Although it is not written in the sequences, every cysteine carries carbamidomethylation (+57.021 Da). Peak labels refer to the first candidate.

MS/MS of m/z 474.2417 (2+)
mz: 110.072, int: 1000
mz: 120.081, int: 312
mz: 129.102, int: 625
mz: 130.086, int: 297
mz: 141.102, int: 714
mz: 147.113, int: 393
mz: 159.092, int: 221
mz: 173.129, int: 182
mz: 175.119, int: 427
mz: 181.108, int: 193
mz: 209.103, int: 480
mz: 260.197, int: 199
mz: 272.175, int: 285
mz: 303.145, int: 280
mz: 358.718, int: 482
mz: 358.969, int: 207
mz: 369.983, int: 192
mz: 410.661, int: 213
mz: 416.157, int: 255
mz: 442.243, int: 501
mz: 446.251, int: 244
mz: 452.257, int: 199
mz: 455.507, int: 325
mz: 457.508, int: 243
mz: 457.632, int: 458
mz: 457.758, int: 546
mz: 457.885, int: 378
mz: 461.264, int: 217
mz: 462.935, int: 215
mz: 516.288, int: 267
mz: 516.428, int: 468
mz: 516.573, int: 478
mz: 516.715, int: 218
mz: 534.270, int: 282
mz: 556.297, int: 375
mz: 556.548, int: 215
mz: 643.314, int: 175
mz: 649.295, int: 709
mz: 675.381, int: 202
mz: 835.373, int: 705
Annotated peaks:
147.113  y1
260.197  y2
209.103  b2
129.102  y1-H2O
130.086  y1-NH3
675.381  y6-CH4SO
181.108  a2
442.243  prec-CH4SO^2
110.072  imm H
120.081  imm F
Peptide: HAFM(ox)GQLK, probability 0.90
Modifications: oxidation on M4; Chemical formula: C42H66N12O11S; Precursor mass error: -0.7 ppm; Matched intensity: 29%; Backbone bonds with an ion: 3 of 7; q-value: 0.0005; Source protein: 60s ribosomal protein l3 (A0A0F7SSD0); Position in protein: 378-385; Organism: Phaffia rhodozyma

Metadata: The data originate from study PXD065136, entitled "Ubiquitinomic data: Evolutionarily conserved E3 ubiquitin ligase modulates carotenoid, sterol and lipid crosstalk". The sample was obtained from Phaffia rhodozyma. The protein sample was treated with trypsin for digestion. Fragmentation: HCD; instrument: Q Exactive HF-X.